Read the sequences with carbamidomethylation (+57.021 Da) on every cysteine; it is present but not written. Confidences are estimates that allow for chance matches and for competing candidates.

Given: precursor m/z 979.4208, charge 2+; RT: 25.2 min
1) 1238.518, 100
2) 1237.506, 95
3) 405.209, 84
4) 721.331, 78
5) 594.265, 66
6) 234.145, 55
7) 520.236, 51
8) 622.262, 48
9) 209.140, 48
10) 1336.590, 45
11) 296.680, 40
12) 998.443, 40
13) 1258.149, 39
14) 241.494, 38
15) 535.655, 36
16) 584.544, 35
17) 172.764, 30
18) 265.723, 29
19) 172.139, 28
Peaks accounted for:
234.145 → y2 +SK
405.209 → y4 +GN
520.236 → y5 +D
1237.506 → y10
1336.590 → y11 +V
622.262 → b5
721.331 → b6 +V
998.443 → b8 +YN
594.265 → a5
1238.518 → y10 isotope
Leading candidate: YYSAHVYNNYYDGNSK
How sure: 0.90
Molecular formula: C89H116N22O29 | Calculated mass: 1956.8279 Da | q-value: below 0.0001 | Species: Flavobacterium johnsoniae | Measured neutral mass: 1956.827 Da | Order not fixed by the main ion series: Y1-H5, Y7-N8, N9-Y11, G13-N14, S15-K16

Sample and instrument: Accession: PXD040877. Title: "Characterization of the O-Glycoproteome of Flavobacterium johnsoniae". Organism: Flavobacterium johnsoniae UW101. Conditions of this sample: strain: UW101; extract: SDS-PAGE gel bands, trypsin digest. Digested with trypsin. Instrument: Orbitrap Fusion Lumos.